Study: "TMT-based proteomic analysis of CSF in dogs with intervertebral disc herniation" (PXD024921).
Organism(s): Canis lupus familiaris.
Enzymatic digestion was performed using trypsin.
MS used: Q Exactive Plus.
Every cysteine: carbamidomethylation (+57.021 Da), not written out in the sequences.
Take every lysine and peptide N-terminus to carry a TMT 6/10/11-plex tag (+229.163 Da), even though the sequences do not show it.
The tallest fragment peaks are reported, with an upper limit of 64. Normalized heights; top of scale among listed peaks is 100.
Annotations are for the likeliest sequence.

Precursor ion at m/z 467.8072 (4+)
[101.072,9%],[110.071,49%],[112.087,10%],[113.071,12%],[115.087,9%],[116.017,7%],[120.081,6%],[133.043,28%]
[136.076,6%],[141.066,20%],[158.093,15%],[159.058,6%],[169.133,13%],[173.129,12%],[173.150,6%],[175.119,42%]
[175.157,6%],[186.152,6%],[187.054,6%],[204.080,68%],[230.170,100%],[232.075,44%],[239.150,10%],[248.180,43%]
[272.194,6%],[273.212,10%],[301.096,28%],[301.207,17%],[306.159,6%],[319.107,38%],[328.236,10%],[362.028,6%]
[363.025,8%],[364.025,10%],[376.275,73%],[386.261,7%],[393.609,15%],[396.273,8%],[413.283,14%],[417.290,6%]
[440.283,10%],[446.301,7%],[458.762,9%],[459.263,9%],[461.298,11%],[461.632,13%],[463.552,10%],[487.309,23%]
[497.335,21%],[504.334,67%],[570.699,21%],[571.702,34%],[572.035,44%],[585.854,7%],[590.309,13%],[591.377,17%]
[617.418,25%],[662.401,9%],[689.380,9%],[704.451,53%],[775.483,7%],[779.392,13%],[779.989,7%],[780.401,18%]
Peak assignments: 376.28 y1 +K, 504.33 y2 +Q, 662.40 y4 +AS, 301.21 b1 +A, 487.31 y2-NH3, 440.28 b2-NH3, 497.34 b5-NH3²⁺, 273.21 a1, 463.55 prec-NH3⁴⁺, 101.07 immonium Q, 112.09 immonium R-NH3, 230.17 whole tag
First choice: ARPVKPVASQK - 99%
Mods: only the fixed ones
Elemental formula: C76[13C]12H153N20[15N]3O20
Monoisotopic mass: 1867.1976 Da
Bond coverage: 4 of 10
Neutral mass: 1867.200 Da